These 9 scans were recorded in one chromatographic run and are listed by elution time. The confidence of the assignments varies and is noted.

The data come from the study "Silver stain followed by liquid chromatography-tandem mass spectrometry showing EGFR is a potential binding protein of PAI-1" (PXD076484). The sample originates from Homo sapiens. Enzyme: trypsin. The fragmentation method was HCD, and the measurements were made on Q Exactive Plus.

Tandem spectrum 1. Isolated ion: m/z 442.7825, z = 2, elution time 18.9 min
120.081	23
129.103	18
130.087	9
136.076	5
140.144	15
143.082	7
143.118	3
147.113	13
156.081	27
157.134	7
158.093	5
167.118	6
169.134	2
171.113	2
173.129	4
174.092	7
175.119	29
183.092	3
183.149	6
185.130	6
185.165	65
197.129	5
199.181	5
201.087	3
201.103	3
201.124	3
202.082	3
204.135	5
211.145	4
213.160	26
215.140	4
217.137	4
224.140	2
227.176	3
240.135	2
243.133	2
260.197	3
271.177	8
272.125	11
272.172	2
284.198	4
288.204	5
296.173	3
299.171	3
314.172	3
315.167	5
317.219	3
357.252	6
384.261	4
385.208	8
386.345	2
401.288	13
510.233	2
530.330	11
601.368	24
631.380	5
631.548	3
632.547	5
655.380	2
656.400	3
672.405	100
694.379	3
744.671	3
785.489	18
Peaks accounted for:
mz,ion
175.12,y1+
288.20,y2+
401.29,y3+
530.33,y4+
601.37,y5+
672.41,y6+
785.49,y7+
213.16,b2+
284.20,b3+
158.09,y1-NH3+
271.18,y2-NH3+
384.26,y3-NH3+
655.38,y6-NH3+
185.17,a2+
143.08,internal-AA
157.13,internal-LA-CO
185.13,internal-LA
199.18,internal-LL-CO
201.09,internal-AE
215.14,internal-EL-CO
227.18,internal-LL
243.13,internal-EL
272.13,internal-AAE
314.17,internal-AEL
385.21,internal-LAAE
Proposed peptides: {"VLAAELLR": "99%"}

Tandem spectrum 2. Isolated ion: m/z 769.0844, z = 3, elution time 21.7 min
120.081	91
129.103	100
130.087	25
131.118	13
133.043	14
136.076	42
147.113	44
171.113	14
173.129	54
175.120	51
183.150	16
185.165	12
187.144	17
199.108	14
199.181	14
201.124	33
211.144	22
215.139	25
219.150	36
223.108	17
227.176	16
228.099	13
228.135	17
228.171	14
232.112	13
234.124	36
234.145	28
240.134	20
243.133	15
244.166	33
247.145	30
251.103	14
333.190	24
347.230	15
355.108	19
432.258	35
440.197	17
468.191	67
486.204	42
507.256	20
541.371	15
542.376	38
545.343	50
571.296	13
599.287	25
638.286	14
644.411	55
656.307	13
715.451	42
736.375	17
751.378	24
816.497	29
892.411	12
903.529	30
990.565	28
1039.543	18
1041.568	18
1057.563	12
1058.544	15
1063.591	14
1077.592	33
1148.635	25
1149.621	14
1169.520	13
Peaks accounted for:
mz,ion
175.12,y1+
333.19,y3+
432.26,y4+
545.34,y5+
644.41,y6+
715.45,y7+
816.50,y8+
903.53,y9+
990.57,y10+
1077.59,y11+
1148.64,y12+
228.17,b2+
1057.56,b10+
211.14,b2-NH3+
1039.54,b10-H2O+
736.38,b15-NH3++
Proposed peptides: {"VKIEVNESGTVASSSTAVIVSAR isolated at M+1": "80%", "VKIEVN[Deamidated]ESGTVASSSTAVIVSAR": "5%"}
Deamidation and a 13C precursor both add about 1 Da.

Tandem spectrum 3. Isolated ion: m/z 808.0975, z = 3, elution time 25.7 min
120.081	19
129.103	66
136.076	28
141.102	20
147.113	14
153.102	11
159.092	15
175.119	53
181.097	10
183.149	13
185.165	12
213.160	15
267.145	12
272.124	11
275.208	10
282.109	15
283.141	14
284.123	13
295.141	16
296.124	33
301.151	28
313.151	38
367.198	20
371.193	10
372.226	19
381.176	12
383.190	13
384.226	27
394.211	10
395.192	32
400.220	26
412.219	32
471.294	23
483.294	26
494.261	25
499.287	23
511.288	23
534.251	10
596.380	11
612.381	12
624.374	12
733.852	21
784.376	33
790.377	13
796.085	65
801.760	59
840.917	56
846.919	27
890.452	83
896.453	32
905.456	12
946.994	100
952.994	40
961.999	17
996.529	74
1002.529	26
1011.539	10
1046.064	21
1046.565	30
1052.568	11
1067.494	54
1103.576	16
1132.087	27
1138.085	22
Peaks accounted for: none
Proposed peptides: no reliable match

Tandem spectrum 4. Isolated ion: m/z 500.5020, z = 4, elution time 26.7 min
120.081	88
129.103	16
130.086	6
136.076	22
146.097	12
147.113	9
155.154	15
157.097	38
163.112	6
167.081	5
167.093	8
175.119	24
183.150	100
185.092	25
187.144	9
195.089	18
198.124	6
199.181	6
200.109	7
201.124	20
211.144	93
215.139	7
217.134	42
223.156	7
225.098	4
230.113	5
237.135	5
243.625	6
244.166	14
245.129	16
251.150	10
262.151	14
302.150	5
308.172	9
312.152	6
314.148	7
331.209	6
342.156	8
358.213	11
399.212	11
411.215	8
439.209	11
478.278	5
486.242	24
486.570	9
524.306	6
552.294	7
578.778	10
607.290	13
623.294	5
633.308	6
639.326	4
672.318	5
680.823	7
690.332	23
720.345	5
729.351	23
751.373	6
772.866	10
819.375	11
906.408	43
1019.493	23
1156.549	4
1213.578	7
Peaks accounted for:
mz,ion
175.12,y1+
262.15,y2+
399.21,y3+
200.11,y3++
486.24,y4+
243.63,y4++
633.31,y5+
690.33,y6+
819.38,y7+
906.41,y8+
1019.49,y9+
1156.55,y10+
578.78,y10++
1213.58,y11+
607.29,y11++
680.82,y12++
729.35,y13++
486.57,y13+++
772.87,y14++
211.14,b2+
358.21,b3+
672.32,y6-H2O+
720.35,y13-H2O++
183.15,a2+
157.10,internal-PS-CO
167.08,internal-PS-H2O
167.09,internal-GH-CO
185.09,internal-PS
195.09,internal-GH
201.12,internal-LS
217.13,internal-FP-CO
223.16,internal-HL-CO
225.10,internal-SH
245.13,internal-FP
251.15,internal-HL
302.15,internal-PFG
308.17,internal-GHL
342.16,internal-FGH
439.21,internal-PFGH
552.29,internal-PFGHL
623.29,internal-PSPFGH
639.33,internal-PFGHLS
120.08,imm F
Proposed peptides: {"[Delta:H(2)C(2)]-LAFPSPFGHLSEGFSHSR": "80%"}

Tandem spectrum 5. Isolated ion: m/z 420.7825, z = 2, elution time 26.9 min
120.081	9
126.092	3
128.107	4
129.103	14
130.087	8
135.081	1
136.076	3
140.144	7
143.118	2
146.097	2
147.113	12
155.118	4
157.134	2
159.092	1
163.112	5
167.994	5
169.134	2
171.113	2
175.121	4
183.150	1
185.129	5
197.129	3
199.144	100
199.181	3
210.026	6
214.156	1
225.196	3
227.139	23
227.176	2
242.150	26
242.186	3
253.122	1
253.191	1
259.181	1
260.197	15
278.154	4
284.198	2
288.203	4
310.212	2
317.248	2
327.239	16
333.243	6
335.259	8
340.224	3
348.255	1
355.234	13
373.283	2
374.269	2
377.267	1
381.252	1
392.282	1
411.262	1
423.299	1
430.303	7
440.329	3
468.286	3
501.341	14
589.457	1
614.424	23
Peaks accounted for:
mz,ion
147.11,y1+
260.20,y2+
373.28,y3+
430.30,y4+
501.34,y5+
614.42,y6+
227.14,b2+
340.22,b3+
411.26,b4+
468.29,b5+
129.10,y1-H2O+
130.09,y1-NH3+
242.19,y2-H2O+
199.14,a2+
143.12,internal-GL-CO
157.13,internal-LA-CO
171.11,internal-GL
185.13,internal-LA
199.18,internal-LL-CO
227.18,internal-LL
242.15,internal-LAG
284.20,internal-GLL
355.23,internal-LLAG
Proposed peptides: {"[Delta:H(2)C(2)]-SLLAGLLK": "80%"}

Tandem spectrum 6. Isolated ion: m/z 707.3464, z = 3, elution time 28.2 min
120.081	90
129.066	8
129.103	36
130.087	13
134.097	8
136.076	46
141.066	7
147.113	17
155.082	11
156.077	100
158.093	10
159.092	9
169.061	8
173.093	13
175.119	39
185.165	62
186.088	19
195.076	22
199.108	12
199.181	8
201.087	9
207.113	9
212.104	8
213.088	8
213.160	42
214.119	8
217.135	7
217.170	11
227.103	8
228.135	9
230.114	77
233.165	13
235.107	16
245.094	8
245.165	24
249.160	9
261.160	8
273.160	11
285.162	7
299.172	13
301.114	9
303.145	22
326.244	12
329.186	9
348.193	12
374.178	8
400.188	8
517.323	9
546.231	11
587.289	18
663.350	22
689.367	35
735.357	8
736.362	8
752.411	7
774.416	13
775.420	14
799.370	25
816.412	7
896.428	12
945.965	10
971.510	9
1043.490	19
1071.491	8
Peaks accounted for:
mz,ion
156.08,y1+
303.15,y2+
374.18,y3+
896.43,y15++
945.97,y16++
230.11,b2+
329.19,b3+
546.23,b5+
816.41,b14++
212.10,b2-H2O+
213.09,b2-NH3+
301.11,internal-QGD
120.08,imm F
Proposed peptides: {"TQVC[Carbamidomethyl]GILREELFQGDAFH": "90%"}

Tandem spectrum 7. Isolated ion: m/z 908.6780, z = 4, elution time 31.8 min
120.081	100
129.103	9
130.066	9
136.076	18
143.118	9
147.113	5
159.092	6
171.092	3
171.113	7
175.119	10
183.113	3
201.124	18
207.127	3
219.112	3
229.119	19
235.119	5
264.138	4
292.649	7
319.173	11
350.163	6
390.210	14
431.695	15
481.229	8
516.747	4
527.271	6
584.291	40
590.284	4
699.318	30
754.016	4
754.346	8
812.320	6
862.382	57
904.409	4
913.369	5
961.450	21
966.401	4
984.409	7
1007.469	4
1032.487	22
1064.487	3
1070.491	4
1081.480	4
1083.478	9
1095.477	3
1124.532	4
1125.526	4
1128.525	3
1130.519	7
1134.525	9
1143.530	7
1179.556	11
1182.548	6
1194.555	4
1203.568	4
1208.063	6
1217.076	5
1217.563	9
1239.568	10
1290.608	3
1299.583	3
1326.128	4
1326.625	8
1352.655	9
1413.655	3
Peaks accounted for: none
Proposed peptides: not identified

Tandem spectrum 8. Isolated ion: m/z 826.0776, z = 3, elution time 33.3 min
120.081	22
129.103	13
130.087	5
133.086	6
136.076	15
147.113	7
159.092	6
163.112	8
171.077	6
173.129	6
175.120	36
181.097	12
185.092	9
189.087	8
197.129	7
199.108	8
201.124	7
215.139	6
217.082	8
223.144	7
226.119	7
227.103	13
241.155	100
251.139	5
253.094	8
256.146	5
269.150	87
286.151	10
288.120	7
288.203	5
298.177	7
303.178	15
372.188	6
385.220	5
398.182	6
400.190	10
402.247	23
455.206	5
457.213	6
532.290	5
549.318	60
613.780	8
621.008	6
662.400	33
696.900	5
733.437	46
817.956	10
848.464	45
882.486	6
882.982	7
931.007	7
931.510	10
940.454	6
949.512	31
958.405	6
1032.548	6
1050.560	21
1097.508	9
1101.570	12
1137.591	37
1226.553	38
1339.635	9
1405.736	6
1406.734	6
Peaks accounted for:
mz,ion
175.12,y1+
303.18,y2+
402.25,y3+
549.32,y4+
662.40,y5+
733.44,y6+
848.46,y7+
949.51,y8+
1050.56,y9+
1137.59,y10+
269.15,b2+
400.19,b3+
457.21,b4+
1097.51,b9+
1226.55,b10+
613.78,b10++
1339.64,b11+
286.15,y2-NH3+
385.22,y3-NH3+
532.29,y4-NH3+
931.51,y8-H2O+
1032.55,y9-H2O+
251.14,b2-H2O+
241.16,a2+
171.08,internal-ST-H2O
173.13,internal-IS-CO
189.09,internal-ST
201.12,internal-IS
217.08,internal-TD
288.12,internal-TDA
398.18,internal-PWN
455.21,internal-GPWN
120.08,imm F
159.09,imm W
Proposed peptides: {"[Delta:H(2)C(2)]-ELMGPWNKDEISTTDAIFVQR": "85%"}

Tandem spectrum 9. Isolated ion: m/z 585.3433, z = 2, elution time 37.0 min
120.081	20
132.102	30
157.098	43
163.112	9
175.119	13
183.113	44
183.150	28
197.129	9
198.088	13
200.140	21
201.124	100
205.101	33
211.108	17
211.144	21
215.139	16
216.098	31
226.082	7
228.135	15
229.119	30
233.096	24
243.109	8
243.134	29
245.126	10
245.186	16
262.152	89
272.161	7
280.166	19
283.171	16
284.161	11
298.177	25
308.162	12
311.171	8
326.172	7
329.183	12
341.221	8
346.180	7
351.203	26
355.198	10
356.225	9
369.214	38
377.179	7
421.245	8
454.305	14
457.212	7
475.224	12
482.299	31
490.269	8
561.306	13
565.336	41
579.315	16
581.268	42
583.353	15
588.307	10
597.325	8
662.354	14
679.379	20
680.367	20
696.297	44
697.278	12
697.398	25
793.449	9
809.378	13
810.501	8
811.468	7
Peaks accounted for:
mz,ion
132.10,y1+
245.19,y2+
229.12,b2+
326.17,b3+
597.33,b6+
341.22,y3-H2O+
211.11,b2-H2O+
308.16,b3-H2O+
421.25,b4-H2O+
579.32,b6-H2O+
793.45,b8-H2O+
201.12,a2+
298.18,a3+
272.16,internal-LSA
311.17,internal-LTN-H2O
329.18,internal-LTN
369.21,internal-PLSA
482.30,internal-PLSAL
Proposed peptides: {"EVPLSALTNIL": "95%"}